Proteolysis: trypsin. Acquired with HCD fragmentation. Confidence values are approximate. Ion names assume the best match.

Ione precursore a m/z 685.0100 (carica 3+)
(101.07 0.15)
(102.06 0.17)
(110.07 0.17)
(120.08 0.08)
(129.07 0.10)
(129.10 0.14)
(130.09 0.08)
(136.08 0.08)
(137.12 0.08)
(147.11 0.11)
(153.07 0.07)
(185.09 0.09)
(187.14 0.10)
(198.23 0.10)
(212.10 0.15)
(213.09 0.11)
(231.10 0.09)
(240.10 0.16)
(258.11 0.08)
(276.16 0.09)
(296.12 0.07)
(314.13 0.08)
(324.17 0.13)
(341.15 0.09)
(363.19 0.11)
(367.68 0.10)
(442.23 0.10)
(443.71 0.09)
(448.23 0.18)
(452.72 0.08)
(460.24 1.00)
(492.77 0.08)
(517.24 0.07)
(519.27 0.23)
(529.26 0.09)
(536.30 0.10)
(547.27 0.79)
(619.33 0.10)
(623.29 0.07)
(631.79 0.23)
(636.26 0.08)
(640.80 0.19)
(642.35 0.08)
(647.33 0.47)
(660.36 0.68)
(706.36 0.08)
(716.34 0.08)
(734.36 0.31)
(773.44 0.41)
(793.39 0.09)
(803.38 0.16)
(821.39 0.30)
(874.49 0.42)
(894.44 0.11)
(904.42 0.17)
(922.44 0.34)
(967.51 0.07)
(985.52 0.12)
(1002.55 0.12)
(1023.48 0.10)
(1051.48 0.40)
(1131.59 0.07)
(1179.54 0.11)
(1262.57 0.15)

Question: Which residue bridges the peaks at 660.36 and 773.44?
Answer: Gap 113.08: leucine or isoleucine (L/I), residue mass 113.08.

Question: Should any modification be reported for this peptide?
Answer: No, nothing to report.

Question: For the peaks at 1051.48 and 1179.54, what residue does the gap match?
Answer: Subtraction gives 128.06, which matches the residue mass of glutamine (Q) (128.06).

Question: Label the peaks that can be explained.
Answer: 460.24 -> y4, 547.27 -> y5, 660.36 -> y6, 647.33 -> b5, 874.49 -> y8, 773.44 -> y7, 1051.48 -> b9, 922.44 -> b8, 734.36 -> b6, 821.39 -> b7, 519.27 -> b4, 631.79 -> b11-H2O++, 640.80 -> b11++, 448.23 -> b3, 904.42 -> b8-H2O, 102.06 -> E immonium, 803.38 -> b7-H2O, 240.10 -> int. EQ-H2O, 1262.57 -> b11-H2O, 101.07 -> Q immonium, 129.10 -> y1-H2O, 324.17 -> b5++, 1002.55 -> y9, 985.52 -> y9-NH3, 147.11 -> y1, 1179.54 -> b10, 363.19 -> y3, 894.44 -> a8, 213.09 -> int. TE-H2O, 1023.48 -> a9, 367.68 -> b6++, 442.23 -> y4-H2O, 619.33 -> a5, 231.10 -> int. TE, 276.16 -> y2, 529.26 -> y5-H2O, 185.09 -> int. SP, 793.39 -> a7, 130.09 -> y1-NH3, 136.08 -> Y immonium, 642.35 -> y6-H2O, 258.11 -> int. EQ, 716.34 -> b6-H2O, 452.72 -> b8-H2O++, 314.13 -> int. PSE, 706.36 -> a6, 492.77 -> y9-H2O++, 296.12 -> int. PSE-H2O, 517.24 -> b9-H2O++, 1131.59 -> y10

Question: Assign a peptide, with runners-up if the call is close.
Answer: RYQAQSSTEQTLLSPSEK (confidence 0.99)